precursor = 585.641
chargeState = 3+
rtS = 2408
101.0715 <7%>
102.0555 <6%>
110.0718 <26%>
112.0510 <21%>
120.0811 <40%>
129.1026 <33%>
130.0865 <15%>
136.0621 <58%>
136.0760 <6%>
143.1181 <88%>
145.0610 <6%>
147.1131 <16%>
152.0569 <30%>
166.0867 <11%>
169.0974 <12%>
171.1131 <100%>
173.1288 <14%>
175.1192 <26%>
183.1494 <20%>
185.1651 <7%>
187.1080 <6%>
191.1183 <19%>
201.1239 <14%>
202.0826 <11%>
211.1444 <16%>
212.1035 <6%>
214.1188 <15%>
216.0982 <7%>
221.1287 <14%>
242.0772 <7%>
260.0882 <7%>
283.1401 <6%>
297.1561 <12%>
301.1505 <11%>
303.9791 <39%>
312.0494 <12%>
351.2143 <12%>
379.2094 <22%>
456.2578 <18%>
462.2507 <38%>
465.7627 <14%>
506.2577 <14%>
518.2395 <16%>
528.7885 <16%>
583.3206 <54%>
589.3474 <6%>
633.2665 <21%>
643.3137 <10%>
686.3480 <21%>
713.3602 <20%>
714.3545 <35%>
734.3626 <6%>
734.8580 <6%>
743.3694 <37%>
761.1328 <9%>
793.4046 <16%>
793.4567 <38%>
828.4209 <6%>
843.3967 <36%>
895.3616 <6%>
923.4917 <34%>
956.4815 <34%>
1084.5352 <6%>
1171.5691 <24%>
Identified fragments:
immonium Q	101.0715
immonium E	102.0555
immonium H	110.0718
y1-18	129.1026
y1-17	130.0865
a2	143.1181
y1	147.1131
b2	171.1131
VNS-18 internal	283.1401
VNS internal	301.1505
y5	506.2577
y6	643.3137
y13^2	686.3480
y7	714.3545
y14-18^2	734.3626
y14-17^2	734.8580
y14^2	743.3694
y16^2	828.4209
y8	843.3967
y9	956.4815
y10	1084.5352
y11	1171.5691
Best hit: VAVNSLSQLEAHNTGSK (almost certain, 99%)
Calculated monoisotopic mass: 1753.8959 Da
Share of listed intensity explained: 41%
Cleavages seen: 12 of 16
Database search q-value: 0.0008
Neutral mass: 1753.901 Da
Order not shown by the fragments: S5-L6, N13-S16

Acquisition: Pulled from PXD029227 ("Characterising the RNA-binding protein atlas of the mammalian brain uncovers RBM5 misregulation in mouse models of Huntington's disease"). The sample material stems from Mus musculus. Enzymatic digestion was performed using trypsin. Ion dissociation was performed by HCD.